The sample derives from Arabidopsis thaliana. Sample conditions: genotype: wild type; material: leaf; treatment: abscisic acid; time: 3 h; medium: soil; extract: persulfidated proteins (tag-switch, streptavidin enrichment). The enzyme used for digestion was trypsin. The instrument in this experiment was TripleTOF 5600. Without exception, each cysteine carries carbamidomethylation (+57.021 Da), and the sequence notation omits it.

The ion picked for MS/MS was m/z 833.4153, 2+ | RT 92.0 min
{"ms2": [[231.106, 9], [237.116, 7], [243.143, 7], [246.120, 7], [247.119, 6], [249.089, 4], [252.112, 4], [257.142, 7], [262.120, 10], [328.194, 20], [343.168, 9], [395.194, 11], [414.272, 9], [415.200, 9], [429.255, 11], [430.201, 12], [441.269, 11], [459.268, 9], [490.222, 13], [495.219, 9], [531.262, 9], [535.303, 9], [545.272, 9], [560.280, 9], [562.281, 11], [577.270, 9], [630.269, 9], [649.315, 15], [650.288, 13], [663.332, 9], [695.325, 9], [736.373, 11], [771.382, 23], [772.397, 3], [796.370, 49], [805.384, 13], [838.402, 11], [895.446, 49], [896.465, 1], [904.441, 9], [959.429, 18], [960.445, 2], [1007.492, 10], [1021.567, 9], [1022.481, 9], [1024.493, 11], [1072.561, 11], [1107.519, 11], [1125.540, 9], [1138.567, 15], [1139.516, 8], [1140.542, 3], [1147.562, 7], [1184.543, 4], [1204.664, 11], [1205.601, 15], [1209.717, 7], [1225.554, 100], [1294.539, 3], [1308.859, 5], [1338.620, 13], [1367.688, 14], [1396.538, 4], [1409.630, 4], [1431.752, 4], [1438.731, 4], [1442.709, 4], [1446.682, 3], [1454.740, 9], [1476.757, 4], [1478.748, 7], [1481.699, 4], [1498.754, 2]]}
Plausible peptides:
- LDVISNEVFSNCLR [90%]
Mods: only the fixed ones
Elemental formula: C71H116N20O24S
Calculated monoisotopic mass: 1664.8192 Da
Precursor mass error: -1.9 ppm
Share of listed intensity explained: 33%
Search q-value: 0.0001
Precursor neutral mass: 1664.816 Da
Order taken from the database: L1-I4, S5-N6, N11-R14
Ions assigned:
562.281 y4
649.315 y5
796.370 y6
895.446 y7
1024.493 y8
1225.554 y10
441.269 b4
771.382 b7